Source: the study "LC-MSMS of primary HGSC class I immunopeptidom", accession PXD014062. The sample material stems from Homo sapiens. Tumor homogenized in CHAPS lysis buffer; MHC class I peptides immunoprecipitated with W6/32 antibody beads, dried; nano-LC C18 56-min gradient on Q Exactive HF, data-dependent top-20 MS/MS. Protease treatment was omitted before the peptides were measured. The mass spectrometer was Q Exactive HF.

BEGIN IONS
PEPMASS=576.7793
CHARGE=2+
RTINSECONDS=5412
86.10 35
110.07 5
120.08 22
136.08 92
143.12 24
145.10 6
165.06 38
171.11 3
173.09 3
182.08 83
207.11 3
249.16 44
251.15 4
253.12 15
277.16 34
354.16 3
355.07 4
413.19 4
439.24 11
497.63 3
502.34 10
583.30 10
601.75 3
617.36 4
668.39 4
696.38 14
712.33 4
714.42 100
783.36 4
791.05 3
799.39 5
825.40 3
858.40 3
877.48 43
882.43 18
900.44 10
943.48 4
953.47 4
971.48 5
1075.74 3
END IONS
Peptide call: GLFQHICTAY
Reliability: firm, 98%
Calculated mass: 1151.5434 Da | Backbone bonds with an ion: 6 of 9 | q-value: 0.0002 | Residues whose order the peaks leave open: G1-L2, F3-H5
Explained peaks: y1 at 182.08; y2 at 253.12; b2 at 171.11; b5 at 583.30; b6 at 696.38; b7 at 799.39; b8 at 900.44; b9 at 971.48; b8-H2O at 882.43; b9-H2O at 953.47; a2 at 143.12; a6 at 668.39; a9 at 943.48; int. TA-CO at 145.10; int. TA at 173.09; int. HI at 251.15; int. HIC at 354.16; int. FQH at 413.19; Imm-L/I at 86.10; Imm-H at 110.07; Imm-F at 120.08; Imm-Y at 136.08